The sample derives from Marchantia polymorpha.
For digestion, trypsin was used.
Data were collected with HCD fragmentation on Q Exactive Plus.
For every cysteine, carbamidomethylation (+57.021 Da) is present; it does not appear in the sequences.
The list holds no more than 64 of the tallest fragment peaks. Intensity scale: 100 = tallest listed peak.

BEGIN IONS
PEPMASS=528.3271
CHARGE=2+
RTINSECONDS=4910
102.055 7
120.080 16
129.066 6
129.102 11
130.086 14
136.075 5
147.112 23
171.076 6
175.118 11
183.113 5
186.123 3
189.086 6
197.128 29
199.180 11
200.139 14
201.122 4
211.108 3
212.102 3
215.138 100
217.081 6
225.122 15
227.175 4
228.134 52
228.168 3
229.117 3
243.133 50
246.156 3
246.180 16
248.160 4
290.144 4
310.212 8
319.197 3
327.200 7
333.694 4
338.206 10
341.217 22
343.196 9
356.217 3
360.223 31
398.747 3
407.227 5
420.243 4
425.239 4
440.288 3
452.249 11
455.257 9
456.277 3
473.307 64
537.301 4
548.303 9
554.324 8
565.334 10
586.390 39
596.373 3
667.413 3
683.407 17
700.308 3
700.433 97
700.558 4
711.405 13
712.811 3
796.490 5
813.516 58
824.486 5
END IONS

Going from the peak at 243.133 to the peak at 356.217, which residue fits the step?
A difference of 113.084 is observed; it matches leucine or isoleucine (L/I), residue mass 113.084.

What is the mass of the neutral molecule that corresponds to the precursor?
It comes to 1054.640 Da, via (m/z − 1.00728) × 2.

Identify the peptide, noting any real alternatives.
ELINILNVK (high, 99%)

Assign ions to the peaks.
102.055 is a1+, 129.102 is y1-H2O+, 130.086 is y1-NH3+, 147.112 is y1+, 199.180 is LI-CO internal, 200.139 is IN-CO internal, 215.138 is a2+, 225.122 is b2-H2O+, 227.175 is LI internal, 228.134 is IN internal, 228.168 is y2-H2O+, 243.133 is b2+, 246.180 is y2+, 327.200 is LNV internal, 338.206 is b3-H2O+, 341.217 is LIN internal, 343.196 is y3-NH3+, 356.217 is b3+, 360.223 is y3+, 398.747 is y7-NH3++, 440.288 is ILNV internal, 452.249 is b4-H2O+, 455.257 is NILN internal, 456.277 is y4-NH3+, 473.307 is y4+, 565.334 is b5-H2O+, 586.390 is y5+, 683.407 is y6-NH3+, 700.433 is y6+, 796.490 is y7-NH3+, 813.516 is y7+

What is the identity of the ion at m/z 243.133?
mz=243.133; ion=b2+; description=the first 2 residues (EL), charge 1+

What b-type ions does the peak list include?
b2 and b3.